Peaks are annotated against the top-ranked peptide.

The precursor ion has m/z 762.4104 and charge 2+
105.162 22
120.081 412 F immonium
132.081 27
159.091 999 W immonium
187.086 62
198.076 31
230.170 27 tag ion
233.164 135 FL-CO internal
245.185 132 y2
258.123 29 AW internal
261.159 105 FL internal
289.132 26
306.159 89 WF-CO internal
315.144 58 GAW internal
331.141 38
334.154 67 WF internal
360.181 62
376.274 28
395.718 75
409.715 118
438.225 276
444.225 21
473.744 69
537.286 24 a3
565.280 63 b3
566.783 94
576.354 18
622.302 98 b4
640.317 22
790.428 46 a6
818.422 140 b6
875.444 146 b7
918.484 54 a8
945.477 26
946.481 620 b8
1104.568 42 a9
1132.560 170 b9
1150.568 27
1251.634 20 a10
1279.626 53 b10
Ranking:
- [+229.1629]-DGYGPVGAWFLL (99%)
PTMs: a TMT 6/10/11-plex tag on the N-terminus; Calculated monoisotopic mass: 1522.8023 Da; Protein's organism: Oceanidesulfovibrio marinus; Residues the ladder does not order: D1-Y3, P5-V6

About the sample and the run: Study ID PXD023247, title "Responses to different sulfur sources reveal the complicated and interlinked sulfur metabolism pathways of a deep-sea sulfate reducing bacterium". The sample was sourced from Oceanidesulfovibrio marinus. Protein cleavage by trypsin. Tandem mass spectra were obtained on Q Exactive Plus by means of HCD fragmentation.